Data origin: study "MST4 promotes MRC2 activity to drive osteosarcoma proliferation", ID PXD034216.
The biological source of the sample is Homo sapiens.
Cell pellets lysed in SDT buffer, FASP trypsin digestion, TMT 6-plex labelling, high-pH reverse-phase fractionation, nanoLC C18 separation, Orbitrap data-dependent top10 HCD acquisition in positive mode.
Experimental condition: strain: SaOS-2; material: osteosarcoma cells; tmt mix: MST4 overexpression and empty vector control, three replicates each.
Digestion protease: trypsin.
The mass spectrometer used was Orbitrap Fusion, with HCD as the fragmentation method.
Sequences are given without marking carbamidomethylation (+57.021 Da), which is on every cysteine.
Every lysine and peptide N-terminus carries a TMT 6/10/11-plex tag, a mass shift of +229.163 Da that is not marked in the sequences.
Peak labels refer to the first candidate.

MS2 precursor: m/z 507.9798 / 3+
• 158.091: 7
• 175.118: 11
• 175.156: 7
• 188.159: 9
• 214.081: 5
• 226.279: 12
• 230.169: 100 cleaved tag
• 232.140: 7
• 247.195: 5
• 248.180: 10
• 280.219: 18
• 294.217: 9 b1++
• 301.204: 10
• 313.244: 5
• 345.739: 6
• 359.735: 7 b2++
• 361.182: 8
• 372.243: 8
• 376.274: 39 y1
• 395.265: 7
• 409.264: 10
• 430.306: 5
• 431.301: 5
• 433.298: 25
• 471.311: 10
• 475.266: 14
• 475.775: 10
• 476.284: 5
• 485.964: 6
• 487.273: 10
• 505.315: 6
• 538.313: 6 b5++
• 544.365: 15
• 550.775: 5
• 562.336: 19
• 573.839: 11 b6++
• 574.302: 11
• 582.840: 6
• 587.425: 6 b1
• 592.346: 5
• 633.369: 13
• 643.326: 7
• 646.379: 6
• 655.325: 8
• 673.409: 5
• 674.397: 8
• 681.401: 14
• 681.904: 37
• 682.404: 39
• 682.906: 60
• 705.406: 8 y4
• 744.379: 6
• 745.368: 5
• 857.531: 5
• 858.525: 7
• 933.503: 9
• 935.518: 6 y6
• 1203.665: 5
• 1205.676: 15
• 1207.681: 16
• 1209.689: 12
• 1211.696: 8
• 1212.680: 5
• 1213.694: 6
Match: KMVEEAK
Assignment confidence: 0.90
Alternatives: nothing close
Molecular formula: C59[13C]12H123N12[15N]3O18S; Precursor error: -1.9 ppm; Source protein: Tyrosine-protein kinase BAZ1B (BAZ1B, Q9UIG0); Protein positions: 1138-1144; Residues whose order the peaks leave open: none